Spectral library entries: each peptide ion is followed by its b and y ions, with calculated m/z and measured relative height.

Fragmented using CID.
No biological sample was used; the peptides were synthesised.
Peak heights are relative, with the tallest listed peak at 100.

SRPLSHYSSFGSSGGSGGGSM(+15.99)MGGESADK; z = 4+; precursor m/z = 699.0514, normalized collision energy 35
244.140 8 = b2
262.140 11 = y2
271.158 4 = b5²⁺
275.129 2 = y5²⁺
281.149 1 = b7³⁺
310.159 4 = b8³⁺
332.151 1 = y7²⁺
333.177 10 = y3
339.170 9 = b9³⁺
341.193 3 = b3
388.193 4 = b10³⁺
397.671 8 = y8²⁺
407.200 3 = b11³⁺
420.209 25 = y4
421.219 11 = b7²⁺
436.211 9 = b12³⁺
454.277 17 = b4
464.735 14 = b8²⁺
471.189 17 = y9²⁺
484.229 8 = b14³⁺
503.236 13 = b15³⁺
508.251 10 = b9²⁺
514.705 13 = y10²⁺
532.246 7 = b16³⁺
541.309 5 = b5
543.216 60 = y11²⁺
549.251 13 = y5
551.253 8 = b17³⁺
570.261 25 = b18³⁺
571.726 30 = y12²⁺
581.786 13 = b10²⁺
589.268 25 = b19³⁺
600.237 18 = y13²⁺
606.273 40 = y6
610.296 35 = b11²⁺
618.279 26 = b20³⁺
653.812 11 = b12²⁺
663.294 100 = y7
667.290 60 = b21³⁺
672.264 24 = y15²⁺
678.368 48 = b6
710.970 21 = b22³⁺
725.839 21 = b14²⁺
729.978 38 = b23³⁺
744.290 7 = y17²⁺
748.985 3 = b24³⁺
751.632 7 = y24³⁺
754.350 49 = b15²⁺
780.643 14 = y25³⁺
787.807 12 = y18²⁺
791.999 68 = b25³⁺
794.335 35 = y8
797.866 22 = b16²⁺
818.338 10 = y26³⁺
826.377 20 = b17²⁺
844.689 10 = b27³⁺
850.688 15 = y27³⁺
854.887 28 = b18²⁺
883.031 74 = b28³⁺
883.398 74 = b19²⁺
902.722 3 = y28³⁺
926.914 30 = b20²⁺
928.464 4 = b8
933.367 6 = y21²⁺
941.370 28 = y9
976.883 9 = y22²⁺
1000.432 43 = b21²⁺
1015.496 1 = b9
1028.402 15 = y10
1058.415 1 = y23²⁺
1065.952 4 = b22²⁺
1085.424 11 = y11
1094.463 4 = b23²⁺
1126.945 2 = y24²⁺
1142.445 5 = y12
1162.564 1 = b10
1170.461 2 = y25²⁺
1187.495 5 = b25²⁺
1199.467 3 = y13
1219.585 2 = b11
1231.011 2 = b26²⁺
1266.529 1 = b27²⁺
1286.499 1 = y14
1393.650 1 = b13

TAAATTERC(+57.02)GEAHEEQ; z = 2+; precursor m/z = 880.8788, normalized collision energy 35
276.119 1 = y2
315.166 1 = b4
405.162 1 = y3
416.214 1 = b5
517.262 1 = b6
542.221 13 = y4
558.230 1 = y9²⁺
574.754 1 = b11²⁺
610.272 3 = b12²⁺
613.258 13 = y5
646.304 2 = b7
673.276 1 = y11²⁺
678.802 22 = b13²⁺
723.799 6 = y12²⁺
742.300 2 = y6
743.323 52 = b14²⁺
759.318 6 = y13²⁺
794.836 13 = y14²⁺
799.322 6 = y7
802.405 8 = b8
807.844 100 = b15²⁺
830.355 1 = y15²⁺
959.352 4 = y8
962.436 4 = b9
1019.457 4 = b10
1115.453 9 = y9
1148.500 34 = b11
1219.537 37 = b12
1244.496 4 = y10
1345.544 6 = y11
1356.596 15 = b13
1446.591 4 = y12
1485.639 3 = b14
1517.629 1 = y13
1614.681 1 = b15
1659.703 1 = y15

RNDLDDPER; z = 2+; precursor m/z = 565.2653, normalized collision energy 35
175.119 7 = y1
250.135 1 = b4²⁺
271.151 1 = b2
304.162 1 = y2
307.648 1 = b5²⁺
316.138 1 = y5²⁺
365.162 1 = b6²⁺
372.680 1 = y6²⁺
386.178 7 = b3
401.214 91 = y3
413.688 1 = b7²⁺
478.209 1 = b8²⁺
487.215 1 = y8²⁺
499.262 3 = b4
516.241 17 = y4
614.289 23 = b5
631.268 1 = y5
729.316 100 = b6
744.352 6 = y6
826.369 1 = b7
859.379 1 = y7
955.412 7 = b8
973.422 1 = y8

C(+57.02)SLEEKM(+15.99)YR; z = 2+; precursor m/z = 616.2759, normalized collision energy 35
175.119 3 = y1
248.070 20 = b2
307.160 1 = y4²⁺
338.182 20 = y2
361.154 40 = b3
371.681 7 = y5²⁺
374.171 8 = b6²⁺
436.203 8 = y6²⁺
485.218 45 = y3
490.197 28 = b4
492.745 55 = y7²⁺
529.220 10 = b8²⁺
536.261 42 = y8²⁺
619.239 4 = b5
742.355 100 = y5
747.334 7 = b6
871.398 82 = y6
894.370 8 = b7
984.482 38 = y7
1057.433 13 = b8
1071.514 2 = y8

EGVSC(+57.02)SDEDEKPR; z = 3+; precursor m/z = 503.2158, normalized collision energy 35
175.119 1 = y1
187.071 1 = b2
200.637 1 = y3²⁺
265.158 2 = y4²⁺
272.172 1 = y2
286.140 1 = b3
322.672 4 = y5²⁺
373.172 1 = b4
387.193 4 = y6²⁺
400.267 1 = y3
444.707 13 = y7²⁺
488.223 88 = y8²⁺
529.309 1 = y4
568.238 59 = y9²⁺
611.754 100 = y10²⁺
620.234 1 = b6
644.336 1 = y5
661.288 4 = y11²⁺
667.264 1 = b12²⁺
689.799 3 = y12²⁺
735.261 1 = b7
773.379 1 = y6
864.304 1 = b8
888.406 1 = y7
975.438 1 = y8
979.331 1 = b9
1108.374 1 = b10

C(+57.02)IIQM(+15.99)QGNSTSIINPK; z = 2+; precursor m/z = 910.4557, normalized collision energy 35
274.122 10 = b2
358.208 100 = y3
387.206 20 = b3
430.248 1 = y8²⁺
471.293 43 = y4
487.269 1 = y9²⁺
515.265 12 = b4
584.377 28 = y5
653.327 10 = y12²⁺
662.300 21 = b5
671.409 46 = y6
717.356 48 = y13²⁺
772.456 37 = y7
773.898 69 = y14²⁺
790.359 35 = b6
830.440 9 = y15²⁺
847.380 15 = b7
859.488 47 = y8
961.423 21 = b8
973.531 26 = y9
1030.553 91 = y10
1048.455 11 = b9
1149.503 15 = b10
1158.611 65 = y11
1236.535 14 = b11
1305.647 69 = y12
1349.619 20 = b12
1433.705 52 = y13
1462.703 83 = b13
1546.789 13 = y14
1576.746 93 = b14
1673.799 1 = b15

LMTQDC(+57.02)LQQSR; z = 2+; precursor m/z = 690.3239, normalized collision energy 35
245.132 5 = b2
262.151 11 = y2
316.180 1 = y5²⁺
346.180 4 = b3
390.210 24 = y3
396.195 1 = y6²⁺
453.709 1 = y7²⁺
474.238 2 = b4
517.738 3 = y8²⁺
518.268 30 = y4
568.262 100 = y9²⁺
589.265 10 = b5
631.352 12 = y5
633.782 9 = y10²⁺
749.296 3 = b6
791.383 28 = y6
862.380 7 = b7
906.410 46 = y7
990.438 9 = b8
1034.468 15 = y8
1118.497 11 = b9
1135.516 27 = y9
1205.529 4 = b10
1266.557 1 = y10

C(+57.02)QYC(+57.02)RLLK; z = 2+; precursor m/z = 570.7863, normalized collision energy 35
260.197 10 = y2
265.195 1 = y4²⁺
289.096 25 = b2
345.210 2 = y5²⁺
373.281 8 = y3
384.649 11 = b5²⁺
426.742 4 = y6²⁺
441.191 38 = b6²⁺
452.160 14 = b3
490.771 13 = y7²⁺
497.733 30 = b7²⁺
529.382 15 = y4
612.190 5 = b4
689.413 24 = y5
768.292 12 = b5
852.476 67 = y6
881.376 35 = b6
980.535 2 = y7
994.460 100 = b7

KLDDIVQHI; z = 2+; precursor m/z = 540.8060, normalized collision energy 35
242.186 4 = b2
269.161 25 = y2
293.166 1 = b5²⁺
342.700 1 = b6²⁺
357.213 10 = b3
397.219 5 = y3
406.729 1 = b7²⁺
420.217 1 = y7²⁺
472.240 16 = b4
475.259 100 = b8²⁺
496.288 17 = y4
585.324 9 = b5
609.372 18 = y5
684.393 13 = b6
724.399 15 = y6
812.451 42 = b7
839.426 28 = y7
949.510 7 = b8
952.510 28 = y8